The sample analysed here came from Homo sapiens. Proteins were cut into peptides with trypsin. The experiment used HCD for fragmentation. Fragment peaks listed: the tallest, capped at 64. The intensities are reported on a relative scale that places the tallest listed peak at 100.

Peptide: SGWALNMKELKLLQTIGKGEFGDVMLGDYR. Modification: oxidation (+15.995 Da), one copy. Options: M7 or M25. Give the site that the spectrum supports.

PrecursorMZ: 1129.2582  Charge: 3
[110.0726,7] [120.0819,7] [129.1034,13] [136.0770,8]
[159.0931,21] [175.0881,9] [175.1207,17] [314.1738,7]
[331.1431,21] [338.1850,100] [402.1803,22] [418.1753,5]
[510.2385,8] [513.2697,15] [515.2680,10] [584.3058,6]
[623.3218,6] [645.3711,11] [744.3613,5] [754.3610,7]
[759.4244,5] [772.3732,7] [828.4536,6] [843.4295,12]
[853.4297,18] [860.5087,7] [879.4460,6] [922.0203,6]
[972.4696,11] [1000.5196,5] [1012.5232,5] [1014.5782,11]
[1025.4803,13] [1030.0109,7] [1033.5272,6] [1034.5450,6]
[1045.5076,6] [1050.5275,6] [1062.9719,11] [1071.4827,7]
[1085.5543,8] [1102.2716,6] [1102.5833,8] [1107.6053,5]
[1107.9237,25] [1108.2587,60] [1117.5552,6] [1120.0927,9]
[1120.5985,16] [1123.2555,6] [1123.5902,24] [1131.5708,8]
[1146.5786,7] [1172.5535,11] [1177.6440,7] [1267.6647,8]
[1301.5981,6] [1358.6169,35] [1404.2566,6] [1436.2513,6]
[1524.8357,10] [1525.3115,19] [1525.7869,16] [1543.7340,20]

The evidence from y(7) at 853.4297, y(12) at 1358.6169 and y(14) at 1543.7340 fits M7 and not M25. M7 carries the modification: SGWALNM[Oxidation]KELKLLQTIGKGEFGDVMLGDYR.

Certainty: confident
Assigned peaks: {"338.19": "y(2)", "1108.26": "p-64^3+ 13C", "1358.62": "y(12)", "1107.92": "p-64^3+", "1123.59": "p-17^3+", "402.18": "b(4)", "331.14": "b(3)", "159.09": "immonium W", "1543.73": "y(14)", "853.43": "y(7)", "175.12": "y(1)", "1120.60": "y(20)^2+", "1025.48": "y(9)", "1172.55": "y(10)", "1014.58": "b(18)^2+", "515.27": "b(5)", "136.08": "immonium Y", "510.24": "y(4)", "754.36": "y(6)", "772.37": "y(14)^2+", "1146.58": "b(10)", "120.08": "immonium F", "922.02": "b(16)^2+", "1436.25": "y(25)^2+", "1301.60": "y(11)", "1404.26": "y(25)-64^2+", "1123.26": "p-18^3+", "879.45": "y(16)^2+", "623.32": "y(5)", "1107.61": "b(20)^2+"}